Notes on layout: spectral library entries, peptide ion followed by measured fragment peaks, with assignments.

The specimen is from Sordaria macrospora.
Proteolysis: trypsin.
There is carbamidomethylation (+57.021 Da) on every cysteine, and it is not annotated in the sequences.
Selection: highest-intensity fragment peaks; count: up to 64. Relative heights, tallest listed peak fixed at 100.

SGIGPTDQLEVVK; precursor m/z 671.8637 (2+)
126.4893 3
127.0866 16 internal GP-CO
129.1024 8 y1-H2O
130.0860 9 y1-NH3
143.1176 5 internal GI-CO
145.0609 2 b2
147.1125 30 y1
155.0813 12 internal GP
171.1130 4 internal GI
199.1074 3 internal PT
210.1240 2
212.1030 3
226.3329 2
228.1354 3 internal GIG
230.1483 3 a3
240.1337 7 b3-H2O
242.1498 3 internal QL
246.1805 28 y2
250.8224 2
256.1294 12 internal GPT
258.1447 13 b3
280.4611 2
280.4969 2
283.1033 5
287.1689 2 a4
297.1528 2 b4-H2O
301.1098 3
301.7908 8
315.1645 13 b4
345.2493 14 y3
371.1519 5
428.4379 3
442.1931 4 internal PTDQ
457.2526 12 y8-H2O++
470.2601 3 internal QLEV
474.2896 13 y4
481.2025 3
486.2172 4 internal DQLE
499.2145 3
499.3352 6
508.0991 3
514.7837 63 y9++
534.2910 16 y10-H2O++
543.2931 16 y10++
587.3765 17 y5
612.2994 3
662.8549 5 parent-H2O++
684.3224 8 internal PTDQLE
698.4050 5 y6-NH3
715.4364 20 y6
741.3357 6
742.4218 3
783.3826 12
822.3851 4
830.4597 36 y7
840.4055 12
882.4459 5
931.5070 43 y8
939.4775 7
1028.3381 3
1028.5598 72 y9
1066.5974 5
1067.5706 4 y10-H2O
1085.5819 100 y10
Estimated confidence: almost certain

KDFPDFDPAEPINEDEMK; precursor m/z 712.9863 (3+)
147.1127 5 y1
169.0972 5 internal PA
171.1491 2
175.1179 1
183.1493 15 internal PI-CO
186.1236 1
196.4282 3
199.1439 1
201.0879 1 internal AE
211.1433 5 internal PI
213.0870 4 internal PD
240.0997 2
244.1310 1 b2
258.1080 2
270.1815 2
278.1524 6 y2
298.1388 10 internal PAE
301.7900 2
325.1866 2 internal PIN
360.1522 1 internal DFP
373.1825 2 b3-H2O
389.1833 2 y3-H2O
391.1953 8 b3
475.1806 13 internal DFPD
481.7127 4 b8++
488.1581 2 internal NEDE
488.7267 2
522.2231 6 y4
541.2657 2
569.2567 4 internal PINED
603.2728 4 b5
616.3020 3
622.2478 2
630.3997 2
643.2664 2 internal PDFDPA
651.2595 2 y5
680.2976 4
683.3792 2
688.3129 1
698.2964 6 internal PINEDE
715.3617 2
742.4410 8
749.2699 1
750.3401 6 b6
765.3074 36 y6
772.3167 2
829.4009 2
830.4315 10
847.3532 3 b7-H2O
864.4849 7
865.3666 51 b7
878.3918 17 y7
891.3947 2
893.4148 2
935.5267 7
975.4434 100 y8
977.4382 2
1016.4321 2 b9-NH3
1033.4585 20 b9
1082.6018 2
1104.4795 4 y9
1162.5071 12 b10
1163.4948 10
1175.5029 3 y10
Estimated confidence: almost certain

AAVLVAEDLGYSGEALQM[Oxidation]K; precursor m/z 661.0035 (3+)
136.0686 63
143.0810 20 b2
143.1177 12 internal AV-CO
147.1125 11 y1
157.1333 23
171.1124 16 internal AV
185.1283 56
185.1644 17 internal VL-CO
187.0704 8 internal GE
193.0966 8
197.1284 26
201.0869 13 internal AE
201.1228 8
213.1597 19 internal VL
239.1750 10
242.1491 82 b3
274.1031 7 internal SGE
284.1971 15
286.1403 14 internal DLG
294.1472 30 y2
316.1130 25 internal AED
327.2383 15 a4
339.2020 8
341.1780 11
355.2336 43 b4
404.1960 18 y3-H2O
405.1792 19 y3-NH3
415.1830 10 internal VAED
422.2058 18 y3
454.3019 20 b5
471.2912 11 y4-CH4SO
523.2531 7
525.3380 9 b6
528.2642 9
535.2902 30 y4
542.3310 18 y5-CH4SO
554.2966 15
606.3285 44 y5
633.3383 7
651.3496 100
728.3918 27 y7-CH4SO
735.3689 13 y6
752.3976 47
762.3624 8
769.4080 20 b8
792.3926 64 y7
815.4264 50 y8-CH4SO
840.4394 10
861.4119 10 y8-H2O
865.4742 10
879.4239 88 y8
922.5086 14
925.4282 15
939.5086 11 b10
978.4944 13
1035.5144 29 y10-CH4SO
1037.5309 100
1042.4883 25 y9
1081.4905 8 y10-H2O
1099.5059 65 y10
1136.5963 26
1207.6404 14
1212.5771 10
1327.5999 11
Estimated confidence: almost certain

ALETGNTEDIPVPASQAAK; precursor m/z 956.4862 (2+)
147.1101 1 y1
157.1333 7 a2
185.1281 7 b2
197.4875 2
213.0864 2
216.0970 2 internal NT
218.1493 2 y2
273.1199 2 internal TGN
289.1847 3 y3
314.1696 3 b3
384.1886 2 internal PASQ
415.2181 2 b4
417.2466 2 y4
455.2249 3 internal PASQA
472.2397 2 b5
485.2000 2
503.2075 1
504.2766 6 y5
523.2490 1
526.2625 4 internal PASQAA
541.2565 1
569.2569 1 b6-NH3
575.3128 2 y6
580.3126 1
586.2809 2 b6
600.2274 2
618.2380 3
651.3436 3
652.2877 1
654.3600 1 y7-H2O
669.3145 2 b7-H2O
670.3046 2 b7-NH3
672.3680 66 y7
687.3315 3 b7
713.3105 2
714.2954 2
722.3845 3
731.3232 1
740.3950 1
771.4482 3
799.3483 2 b8-NH3
842.3541 3
843.3377 1
860.3616 1
868.4883 100 y9
895.3731 1
896.3596 1
913.3893 3 b9-H2O
914.3696 3 b9-NH3
931.3972 6 b9
981.5736 14 y10
1008.4695 3
1009.4567 3
1026.4701 4 b10-H2O
1027.4602 4 b10-NH3
1044.4879 3 b10
1096.5988 14 y11
1207.6130 1 y12-H2O
1225.6428 13 y12
1326.6906 11 y13
1440.7300 4 y14
1480.7048 1
1497.7445 7 y15
1598.7917 3 y16
Estimated confidence: almost certain